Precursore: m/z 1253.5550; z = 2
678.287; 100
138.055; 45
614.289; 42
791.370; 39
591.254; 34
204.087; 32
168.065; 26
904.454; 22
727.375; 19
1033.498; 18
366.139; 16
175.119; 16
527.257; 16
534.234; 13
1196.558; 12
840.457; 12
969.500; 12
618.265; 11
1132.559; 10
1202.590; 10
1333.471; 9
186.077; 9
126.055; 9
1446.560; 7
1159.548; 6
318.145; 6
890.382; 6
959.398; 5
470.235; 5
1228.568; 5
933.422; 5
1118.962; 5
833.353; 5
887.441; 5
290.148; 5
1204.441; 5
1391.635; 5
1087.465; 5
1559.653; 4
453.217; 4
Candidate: LGVPGYYHSQGC(+47.98)YELISGPM(+15.99)DR (55%); alternatively LGVPGYYHSQGC(+47.98)YELISGP(+15.99)MDR (35%)
Same sequence; the site is what is uncertain.
Protein: Uroplakin-1b (Upk1b, Q9Z2C6)
Measured neutral mass: 2505.095 Da
Fragment annotation, taking the likeliest candidate:
678.287; 100 <y6>
138.055; 45 <n/a>
614.289; 42 <y6-CH4SO>
791.370; 39 <y7>
591.254; 34 <y5>
204.087; 32 <n/a>
168.065; 26 <n/a>
904.454; 22 <y8>
727.375; 19 <y7-CH4SO>
1033.498; 18 <y9>
366.139; 16 <n/a>
175.119; 16 <y1>
527.257; 16 <y5-CH4SO>
534.234; 13 <y4>
1196.558; 12 <y10>
840.457; 12 <y8-CH4SO>
969.500; 12 <y9-CH4SO>
618.265; 11 <int PGYYH>
1132.559; 10 <y10-CH4SO>
1202.590; 10 <n/a>
1333.471; 9 <n/a>
186.077; 9 <n/a>
126.055; 9 <n/a>
1446.560; 7 <n/a>
1159.548; 6 <b11>
318.145; 6 <int PGY>
890.382; 6 <n/a>
959.398; 5 <n/a>
470.235; 5 <y4-CH4SO>
1228.568; 5 <n/a>
933.422; 5 <n/a>
1118.962; 5 <y19++>
833.353; 5 <n/a>
887.441; 5 <b8>
290.148; 5 <y2>
1204.441; 5 <n/a>
1391.635; 5 <n/a>
1087.465; 5 <n/a>
1559.653; 4 <n/a>
453.217; 4 <n/a>

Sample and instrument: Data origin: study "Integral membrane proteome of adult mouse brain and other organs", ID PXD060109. organism=Mus musculus. The sample: genotype: wild type; material: bladder; extract: integral membrane fraction (carbonate-extracted); time: adult. enzyme=trypsin.